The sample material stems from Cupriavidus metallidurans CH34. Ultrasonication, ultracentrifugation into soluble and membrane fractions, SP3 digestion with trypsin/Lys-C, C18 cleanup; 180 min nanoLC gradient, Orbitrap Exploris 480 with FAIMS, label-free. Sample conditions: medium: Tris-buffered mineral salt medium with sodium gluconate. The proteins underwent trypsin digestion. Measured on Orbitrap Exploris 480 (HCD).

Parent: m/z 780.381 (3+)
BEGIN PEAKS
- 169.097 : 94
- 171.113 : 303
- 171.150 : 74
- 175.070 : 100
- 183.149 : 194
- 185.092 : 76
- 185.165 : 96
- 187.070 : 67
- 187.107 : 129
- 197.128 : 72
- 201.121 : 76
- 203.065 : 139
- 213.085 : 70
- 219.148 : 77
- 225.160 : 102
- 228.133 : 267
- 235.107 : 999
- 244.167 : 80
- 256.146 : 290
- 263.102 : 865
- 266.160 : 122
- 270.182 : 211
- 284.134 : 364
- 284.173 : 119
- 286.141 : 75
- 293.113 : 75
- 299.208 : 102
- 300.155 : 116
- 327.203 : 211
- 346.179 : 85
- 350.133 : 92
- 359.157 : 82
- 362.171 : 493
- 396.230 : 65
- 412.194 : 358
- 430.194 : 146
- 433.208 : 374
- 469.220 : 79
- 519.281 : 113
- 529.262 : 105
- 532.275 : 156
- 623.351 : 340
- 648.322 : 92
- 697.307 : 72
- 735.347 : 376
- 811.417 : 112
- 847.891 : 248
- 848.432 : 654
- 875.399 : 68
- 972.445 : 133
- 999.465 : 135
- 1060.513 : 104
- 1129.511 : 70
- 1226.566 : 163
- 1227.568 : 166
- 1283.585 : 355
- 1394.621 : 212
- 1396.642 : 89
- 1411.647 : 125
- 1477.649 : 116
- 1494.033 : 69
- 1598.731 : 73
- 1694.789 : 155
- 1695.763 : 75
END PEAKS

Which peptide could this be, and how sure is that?
DFVAVLPWQGPSAC[Carbamidomethyl]GMPELHK [almost certain]

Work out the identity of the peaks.
171.113 int. VA; 185.092 int. PS; 235.107 a2; 263.102 b2; 266.160 y2-H2O; 270.182 int. VAV; 284.173 y2; 362.171 b3; 433.208 b4; 469.220 int. PWQG; 532.275 b5; 623.351 y5; 811.417 y7; 847.891 y15^2; 1129.511 y10; 1226.566 y11; 1227.568 y11+i; 1283.585 y12; 1394.621 y13-NH3; 1411.647 y13; 1694.789 y15

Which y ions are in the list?
y2, y5, y7, y10, y11, y12, y13 and y15.

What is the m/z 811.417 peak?
m/z 811.417 corresponds to y7, i.e. the last 7 residues (GMPELHK), charge 1+.

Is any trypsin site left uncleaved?
None present.

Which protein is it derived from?
Phosphogluconate dehydratase (edd1, Q1LB15), residues 563 to 583.